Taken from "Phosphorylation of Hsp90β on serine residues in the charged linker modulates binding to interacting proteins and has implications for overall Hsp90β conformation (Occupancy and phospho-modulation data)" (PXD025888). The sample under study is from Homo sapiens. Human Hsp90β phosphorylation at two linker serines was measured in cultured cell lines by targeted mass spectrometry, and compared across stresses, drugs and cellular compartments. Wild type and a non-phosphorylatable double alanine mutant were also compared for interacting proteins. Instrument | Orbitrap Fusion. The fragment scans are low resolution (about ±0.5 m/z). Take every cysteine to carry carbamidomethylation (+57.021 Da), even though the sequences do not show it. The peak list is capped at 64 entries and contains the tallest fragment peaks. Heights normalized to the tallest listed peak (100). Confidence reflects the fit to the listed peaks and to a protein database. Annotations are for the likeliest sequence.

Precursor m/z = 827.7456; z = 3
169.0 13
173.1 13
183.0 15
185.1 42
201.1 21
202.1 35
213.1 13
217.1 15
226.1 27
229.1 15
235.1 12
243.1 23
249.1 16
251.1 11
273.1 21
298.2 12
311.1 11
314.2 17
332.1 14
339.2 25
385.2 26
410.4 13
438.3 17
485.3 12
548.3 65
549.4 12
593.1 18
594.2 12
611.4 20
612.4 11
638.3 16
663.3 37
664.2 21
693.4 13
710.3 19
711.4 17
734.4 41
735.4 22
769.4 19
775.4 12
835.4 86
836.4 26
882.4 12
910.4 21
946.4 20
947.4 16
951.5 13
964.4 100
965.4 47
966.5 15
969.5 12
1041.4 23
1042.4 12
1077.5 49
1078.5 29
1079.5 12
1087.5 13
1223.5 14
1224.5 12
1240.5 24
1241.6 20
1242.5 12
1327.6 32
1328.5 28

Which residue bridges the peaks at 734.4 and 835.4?
The distance between the peaks is 101.0, which fits the residue mass of threonine (T), 101.0.

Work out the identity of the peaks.
185.1 [y1]; 202.1 [b2]; 273.1 [b3]; 298.2 [y2]; 385.2 [y3]; 548.3 [y4]; 549.4 [y4 M+1]; 611.4 [b6]; 663.3 [y5]; 693.4 [b7-NH3]; 710.3 [b7]; 734.4 [y6]; 735.4 [y6 M+1]; 835.4 [y7]; 836.4 [y7 M+1]; 882.4 [a9]; 910.4 [b9]; 946.4 [y8-H2O]; 964.4 [y8]; 965.4 [y8 M+1]; 1041.4 [b10]; 1042.4 [b10 M+1]; 1077.5 [y9]; 1078.5 [y9 M+1]; 1240.5 [y10]; 1327.6 [y11]; 1328.5 [y11 M+1]

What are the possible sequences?
SNAPQIVAEMLSYLETADYSIR[Label:13C(6)15N(4)]
Probability correct: 99%

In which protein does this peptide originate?
AP-2 complex subunit alpha-2 (AP2A2, O94973), residues 399 to 420.

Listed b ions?
b2, b3, b6, b7, b9 and b10.